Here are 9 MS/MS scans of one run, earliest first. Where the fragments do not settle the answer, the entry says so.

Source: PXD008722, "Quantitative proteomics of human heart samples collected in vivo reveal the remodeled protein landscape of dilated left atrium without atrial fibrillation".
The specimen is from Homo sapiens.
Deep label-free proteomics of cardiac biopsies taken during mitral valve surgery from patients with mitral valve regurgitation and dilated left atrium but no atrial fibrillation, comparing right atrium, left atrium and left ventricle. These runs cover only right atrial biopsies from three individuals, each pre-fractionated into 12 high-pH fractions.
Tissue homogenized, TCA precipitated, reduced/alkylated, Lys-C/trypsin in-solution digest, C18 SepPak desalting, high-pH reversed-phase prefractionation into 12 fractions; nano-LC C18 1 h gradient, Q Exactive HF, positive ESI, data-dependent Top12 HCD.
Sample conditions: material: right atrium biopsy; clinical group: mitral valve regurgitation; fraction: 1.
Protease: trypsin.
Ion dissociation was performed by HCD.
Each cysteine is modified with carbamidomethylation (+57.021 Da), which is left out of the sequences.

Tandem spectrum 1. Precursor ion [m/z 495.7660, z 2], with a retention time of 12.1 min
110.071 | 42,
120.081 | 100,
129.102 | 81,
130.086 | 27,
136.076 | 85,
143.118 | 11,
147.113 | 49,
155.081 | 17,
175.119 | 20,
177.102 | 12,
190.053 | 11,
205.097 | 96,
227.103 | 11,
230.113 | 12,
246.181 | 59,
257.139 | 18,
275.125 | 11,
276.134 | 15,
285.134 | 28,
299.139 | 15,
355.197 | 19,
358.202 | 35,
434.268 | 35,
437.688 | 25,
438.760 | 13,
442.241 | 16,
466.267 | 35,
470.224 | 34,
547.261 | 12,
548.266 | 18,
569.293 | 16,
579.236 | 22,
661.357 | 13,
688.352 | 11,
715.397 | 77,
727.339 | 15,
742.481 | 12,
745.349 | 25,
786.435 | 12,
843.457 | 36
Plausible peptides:
#1 FGAPQ[Deamidated]KDVK, 95%
Modifications: deamidation on Q5
Chemical formula: C45H71N11O14
Taxon: Homo sapiens
Ion assignments: 120.081: Imm-F; 129.102: y1-H2O; 130.086: y1-NH3; 147.113: y1; 177.102: a2; 205.097: b2; 227.103: internal PQ[Deamidated]; 246.181: y2; 276.134: b3; 355.197: internal PQ[Deamidated]K; 358.202: y6(2+); 470.224: internal PQ[Deamidated]KD; 569.293: internal PQ[Deamidated]KDV; 715.397: y6; 727.339: b7-H2O; 745.349: b7; 786.435: y7; 843.457: y8

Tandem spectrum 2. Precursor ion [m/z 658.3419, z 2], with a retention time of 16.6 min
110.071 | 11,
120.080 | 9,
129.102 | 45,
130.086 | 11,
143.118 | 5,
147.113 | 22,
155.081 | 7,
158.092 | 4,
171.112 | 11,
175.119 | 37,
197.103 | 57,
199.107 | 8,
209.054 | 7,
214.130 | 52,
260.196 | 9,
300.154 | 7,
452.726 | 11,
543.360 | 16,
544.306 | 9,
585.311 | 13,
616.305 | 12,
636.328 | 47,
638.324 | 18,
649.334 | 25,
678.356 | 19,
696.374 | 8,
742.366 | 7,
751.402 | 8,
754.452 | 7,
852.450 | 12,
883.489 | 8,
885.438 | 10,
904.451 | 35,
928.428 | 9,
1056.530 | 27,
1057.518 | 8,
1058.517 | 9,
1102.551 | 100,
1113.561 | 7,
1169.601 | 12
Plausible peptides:
#1 GRPTPEITW[Oxidation]SR, 75%
Ion assignments: 158.092: y1-NH3; 171.112: internal PT-CO; 175.119: y1; 197.103: b2-NH3; 199.107: internal PT; 214.130: b2; 452.726: y7(2+); 638.324: b6; 649.334: precursor-H2O(2+); 678.356: y5; 751.402: b7; 852.450: b8; 904.451: y7; 1102.551: y9

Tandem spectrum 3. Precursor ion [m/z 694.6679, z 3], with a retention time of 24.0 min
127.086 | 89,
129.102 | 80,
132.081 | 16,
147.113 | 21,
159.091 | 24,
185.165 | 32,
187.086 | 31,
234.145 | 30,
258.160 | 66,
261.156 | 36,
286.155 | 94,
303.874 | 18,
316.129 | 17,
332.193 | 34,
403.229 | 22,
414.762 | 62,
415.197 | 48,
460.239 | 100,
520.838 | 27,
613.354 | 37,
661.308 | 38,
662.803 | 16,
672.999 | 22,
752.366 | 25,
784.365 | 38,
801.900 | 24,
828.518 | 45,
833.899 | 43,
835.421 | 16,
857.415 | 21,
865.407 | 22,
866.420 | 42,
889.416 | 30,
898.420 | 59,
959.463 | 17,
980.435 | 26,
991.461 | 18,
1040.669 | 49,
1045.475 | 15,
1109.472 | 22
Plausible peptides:
#1 VWEVKDSKEDSDM[Oxidation]LAAGGK via the M+1 peak, 99%
Modifications: oxidation on M13
Chemical formula: C88H141N23O33S
Taxon: Homo sapiens
Ion assignments: 129.102: y1-H2O; 147.113: y1; 159.091: Imm-W; 258.160: a2; 261.156: y3; 286.155: b2; 316.129: internal WE; 332.193: y4; 403.229: y5; 415.197: b3; 661.308: y18(3+); 662.803: y13(2+); 672.999: precursor-CH4SO(3+); 752.366: y15-CH4SO(2+); 784.365: y15(2+); 801.900: y16-CH4SO(2+); 833.899: y16(2+); 865.407: y9; 866.420: y17-CH4SO(2+); 889.416: y17-H2O(2+); 898.420: y17(2+); 959.463: y18-CH4SO(2+); 980.435: y10; 991.461: y18(2+); 1045.475: y11-CH4SO; 1109.472: y11

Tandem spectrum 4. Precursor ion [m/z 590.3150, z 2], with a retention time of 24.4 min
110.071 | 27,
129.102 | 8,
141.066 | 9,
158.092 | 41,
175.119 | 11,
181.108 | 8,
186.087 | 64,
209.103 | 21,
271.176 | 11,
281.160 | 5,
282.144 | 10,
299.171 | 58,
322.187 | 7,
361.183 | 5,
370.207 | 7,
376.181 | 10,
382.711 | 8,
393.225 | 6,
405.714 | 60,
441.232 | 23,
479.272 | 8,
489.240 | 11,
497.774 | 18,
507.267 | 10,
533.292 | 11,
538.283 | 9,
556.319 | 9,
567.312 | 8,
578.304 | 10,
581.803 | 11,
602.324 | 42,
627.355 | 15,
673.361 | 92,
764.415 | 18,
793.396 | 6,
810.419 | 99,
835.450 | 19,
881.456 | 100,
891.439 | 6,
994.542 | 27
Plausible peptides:
#1 NALAHALQS[Formyl]AR, 85%
Modifications: formylation on S9
Chemical formula: C49H82N18O16
Ion assignments: 110.071: Imm-H; 158.092: a2; 175.119: y1; 181.108: internal AH-CO; 186.087: b2; 209.103: internal AH; 271.176: a3; 281.160: b3-H2O; 282.144: b3-NH3; 299.171: b3; 322.187: internal LAH; 361.183: y3; 370.207: b4; 393.225: internal ALAH; 405.714: y7(2+); 441.232: y8(2+); 479.272: a5; 489.240: y4; 497.774: y9(2+); 507.267: b5; 533.292: y10(2+); 578.304: b6; 581.803: precursor-NH3(2+); 602.324: y5; 673.361: y6; 793.396: y7-NH3; 810.419: y7; 881.456: y8; 994.542: y9

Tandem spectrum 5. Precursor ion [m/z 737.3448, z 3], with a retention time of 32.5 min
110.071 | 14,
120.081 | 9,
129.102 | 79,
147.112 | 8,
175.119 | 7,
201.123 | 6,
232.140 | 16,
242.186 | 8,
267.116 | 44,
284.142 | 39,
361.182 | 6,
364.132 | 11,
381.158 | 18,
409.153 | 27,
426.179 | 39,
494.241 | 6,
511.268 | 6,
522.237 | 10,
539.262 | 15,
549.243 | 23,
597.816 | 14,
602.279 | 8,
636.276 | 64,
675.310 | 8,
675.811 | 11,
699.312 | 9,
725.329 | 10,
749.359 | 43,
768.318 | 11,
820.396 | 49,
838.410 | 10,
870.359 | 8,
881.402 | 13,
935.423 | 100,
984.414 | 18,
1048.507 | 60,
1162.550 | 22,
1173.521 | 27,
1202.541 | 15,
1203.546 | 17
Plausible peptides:
#1 LKDLCNDFPSHLECTSGSK via the M+2 peak, 65%
#2 LKDLCN[Deamidated]DFPSHLECTSGSK via the M+1 peak, 20%
The 1 Da shift has two readings: isotope or deamidation.
Taxon: Homo sapiens
Ion assignments (top candidate): 110.071: Imm-H; 120.081: Imm-F; 129.102: y1-H2O; 147.112: y1; 242.186: b2; 675.310: y12(2+); 675.811: y12(2+)+i; 768.318: y7; 881.402: y8; 1173.521: b10-NH3; 1202.541: y11; 1203.546: y11+i

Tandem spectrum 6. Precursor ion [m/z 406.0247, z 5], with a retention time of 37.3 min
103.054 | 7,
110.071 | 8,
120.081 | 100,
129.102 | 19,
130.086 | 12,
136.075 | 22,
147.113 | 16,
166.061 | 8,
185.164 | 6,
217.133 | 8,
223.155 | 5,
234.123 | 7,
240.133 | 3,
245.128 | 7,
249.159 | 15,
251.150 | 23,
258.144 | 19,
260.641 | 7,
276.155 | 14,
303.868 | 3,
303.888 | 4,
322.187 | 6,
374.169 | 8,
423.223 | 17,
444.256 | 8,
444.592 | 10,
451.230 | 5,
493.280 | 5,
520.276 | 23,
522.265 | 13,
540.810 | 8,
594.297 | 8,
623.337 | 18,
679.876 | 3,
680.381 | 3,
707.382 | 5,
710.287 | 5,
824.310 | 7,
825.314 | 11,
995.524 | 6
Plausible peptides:
#1 LHAEAIKRDPNLFPFEK via the M+1 peak, 99%
Modifications: none
Chemical formula: C94H145N25O25
Taxon: Homo sapiens
Ion assignments: 110.071: Imm-H; 120.081: Imm-F; 129.102: y1-H2O; 130.086: y1-NH3; 147.113: y1; 217.133: internal FP-CO; 223.155: a2; 245.128: internal FP; 251.150: b2; 258.144: y2-H2O; 260.641: y4(2+); 276.155: y2; 322.187: b3; 374.169: internal PFE; 423.223: y3; 451.230: b4; 520.276: y4; 522.265: b5; 623.337: b11(2+); 679.876: b12(2+); 680.381: b12(2+)+i

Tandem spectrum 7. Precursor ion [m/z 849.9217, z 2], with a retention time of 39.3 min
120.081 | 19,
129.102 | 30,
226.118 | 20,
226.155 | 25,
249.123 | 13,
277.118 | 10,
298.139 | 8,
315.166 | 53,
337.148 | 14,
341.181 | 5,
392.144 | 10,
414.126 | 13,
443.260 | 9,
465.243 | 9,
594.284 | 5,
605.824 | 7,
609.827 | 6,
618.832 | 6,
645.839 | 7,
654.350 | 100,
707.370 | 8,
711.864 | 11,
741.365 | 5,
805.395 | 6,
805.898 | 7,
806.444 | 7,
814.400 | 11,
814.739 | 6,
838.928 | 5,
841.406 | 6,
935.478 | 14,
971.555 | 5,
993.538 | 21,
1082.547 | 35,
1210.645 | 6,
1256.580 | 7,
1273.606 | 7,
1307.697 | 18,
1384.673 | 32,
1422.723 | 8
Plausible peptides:
#1 FEDPKFEVIEKPQA, carrying a sodium ion in place of a proton (+21.982 Da) at an undetermined site, 90%
Taxon: Homo sapiens
Ion assignments: 120.081: Imm-F; 226.118: internal PQ; 226.155: internal PK; 249.123: a2; 277.118: b2; 298.139: y3-NH3; 315.166: y3; 341.181: internal DPK; 392.144: b3; 443.260: y4; 594.284: y5; 605.824: y10(2+); 645.839: y11-NH3(2+); 654.350: y11(2+); 707.370: y6; 711.864: y12(2+); 741.365: b12(2+); 805.395: b13(2+); 805.898: b13(2+)+i; 841.406: precursor-NH3(2+); 935.478: y8; 1082.547: y9; 1210.645: y10; 1256.580: b10; 1307.697: y11; 1384.673: b11; 1422.723: y12

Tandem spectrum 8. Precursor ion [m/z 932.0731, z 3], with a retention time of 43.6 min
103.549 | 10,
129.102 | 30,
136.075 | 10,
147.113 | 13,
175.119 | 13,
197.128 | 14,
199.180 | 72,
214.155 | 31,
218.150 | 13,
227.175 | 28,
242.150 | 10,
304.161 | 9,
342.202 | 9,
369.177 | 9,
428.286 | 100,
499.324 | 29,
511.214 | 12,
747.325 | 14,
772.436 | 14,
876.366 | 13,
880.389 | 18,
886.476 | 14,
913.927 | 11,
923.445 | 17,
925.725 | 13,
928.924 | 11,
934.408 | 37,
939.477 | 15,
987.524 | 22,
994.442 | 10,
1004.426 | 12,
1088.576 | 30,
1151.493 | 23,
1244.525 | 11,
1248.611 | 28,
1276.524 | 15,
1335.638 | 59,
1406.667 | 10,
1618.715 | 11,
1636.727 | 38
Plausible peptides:
#1 QIGGDGMM[Oxidation]DITDTYKFQEGQEEER via the M+1 peak, 50%
#2 QIGGDGM[Oxidation]MDITDTYKFQEGQEEER via the M+1 peak, 40%
The peaks do not settle the modification site.
Taxon: Homo sapiens
Ion assignments (top candidate): 136.075: Imm-Y; 175.119: y1; 214.155: a2; 242.150: b2; 304.161: y2; 511.214: b6-NH3; 747.325: y6; 876.366: y7; 880.389: y14(2+); 925.725: precursor-H2O(3+); 994.442: y16(2+); 1004.426: y8; 1151.493: y9; 1244.525: y22-CH4SO(2+); 1276.524: y22(2+)

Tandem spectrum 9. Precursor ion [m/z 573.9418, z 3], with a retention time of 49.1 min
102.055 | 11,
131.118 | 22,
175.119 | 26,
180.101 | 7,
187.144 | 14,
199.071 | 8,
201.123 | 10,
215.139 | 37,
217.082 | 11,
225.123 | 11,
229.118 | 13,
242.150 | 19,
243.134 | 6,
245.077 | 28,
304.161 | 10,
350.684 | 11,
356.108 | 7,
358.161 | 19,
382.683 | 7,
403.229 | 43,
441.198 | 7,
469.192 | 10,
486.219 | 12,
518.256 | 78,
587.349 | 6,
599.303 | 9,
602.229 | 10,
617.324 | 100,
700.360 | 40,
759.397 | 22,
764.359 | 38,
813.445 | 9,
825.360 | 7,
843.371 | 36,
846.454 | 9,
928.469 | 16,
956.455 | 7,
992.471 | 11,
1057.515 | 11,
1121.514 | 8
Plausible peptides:
#1 LQN[Deamidated]EIEDLM[Oxidation]VDVER, 85%
#2 LQ[Deamidated]NEIEDLM[Oxidation]VDVER, 10%
The peaks do not settle the modification site.
Modifications: deamidation on N3 and oxidation on M9
Chemical formula: C71H118N18O29S
Ion assignments (top candidate): 102.055: Imm-E; 175.119: y1; 201.123: internal DL-CO; 215.139: internal EI-CO; 217.082: internal N[Deamidated]E-CO; 225.123: b2-NH3; 229.118: internal DL; 242.150: b2; 243.134: internal EI; 245.077: internal N[Deamidated]E; 304.161: y2; 350.684: y6-CH4SO(2+); 358.161: internal N[Deamidated]EI; 382.683: y6(2+); 403.229: y3; 469.192: b4-NH3; 486.219: b4; 518.256: y4; 599.303: b5; 617.324: y5; 700.360: y6-CH4SO; 764.359: y6; 813.445: y7-CH4SO; 825.360: b7-H2O; 843.371: b7; 928.469: y8-CH4SO; 956.455: b8; 992.471: y8; 1057.515: y9-CH4SO; 1121.514: y9